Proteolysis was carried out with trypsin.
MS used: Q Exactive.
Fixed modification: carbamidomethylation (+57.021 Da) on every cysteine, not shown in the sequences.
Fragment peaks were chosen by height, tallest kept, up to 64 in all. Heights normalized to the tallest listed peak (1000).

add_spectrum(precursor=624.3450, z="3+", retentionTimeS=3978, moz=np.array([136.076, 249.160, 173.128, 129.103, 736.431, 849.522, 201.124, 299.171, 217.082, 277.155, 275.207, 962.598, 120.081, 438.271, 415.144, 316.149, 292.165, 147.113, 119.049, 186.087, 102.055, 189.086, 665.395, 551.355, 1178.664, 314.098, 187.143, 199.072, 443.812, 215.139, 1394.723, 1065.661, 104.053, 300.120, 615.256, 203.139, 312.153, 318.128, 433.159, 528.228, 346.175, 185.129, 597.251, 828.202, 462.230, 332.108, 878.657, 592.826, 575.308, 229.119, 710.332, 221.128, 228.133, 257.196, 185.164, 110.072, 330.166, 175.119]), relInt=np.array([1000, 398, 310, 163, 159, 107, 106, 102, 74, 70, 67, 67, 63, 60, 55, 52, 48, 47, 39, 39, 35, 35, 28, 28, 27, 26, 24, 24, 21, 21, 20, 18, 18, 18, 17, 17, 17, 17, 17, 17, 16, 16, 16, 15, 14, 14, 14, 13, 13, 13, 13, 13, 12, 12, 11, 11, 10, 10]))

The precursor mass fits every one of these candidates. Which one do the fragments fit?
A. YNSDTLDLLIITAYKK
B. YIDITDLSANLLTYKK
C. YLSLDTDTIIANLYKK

C

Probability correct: 0.99
Ions assigned: 147.113 [y1]; 275.207 [y2]; 438.271 [y3]; 551.355 [y4]; 665.395 [y5]; 736.431 [y6]; 849.522 [y7]; 962.598 [y8]; 1178.664 [y10]; 277.155 [b2]; 129.103 [y1-H2O]; 257.196 [y2-H2O]; 346.175 [b3-H2O]; 249.160 [a2]; 173.128 [LS-CO internal]; 185.129 [IA internal]; 186.087 [AN internal]; 187.143 [TI-CO internal]; 189.086 [DT-CO internal]; 199.072 [DT-H2O internal]; 201.124 [LS internal]; 215.139 [TI internal]; 217.082 [DT internal]; 228.133 [NL internal]; 229.119 [LD internal]; 292.165 [YK internal]; 299.171 [IAN internal]; 300.120 [TDT-H2O internal]; 312.153 [LDT-H2O internal]; 314.098 [DTD-H2O internal]; 316.149 [SLD internal]; 318.128 [TDT internal]; 330.166 [LDT internal]; 332.108 [DTD internal]; 433.159 [DTDT internal]; 462.230 [ANLY internal]; 136.076 [imm. Y]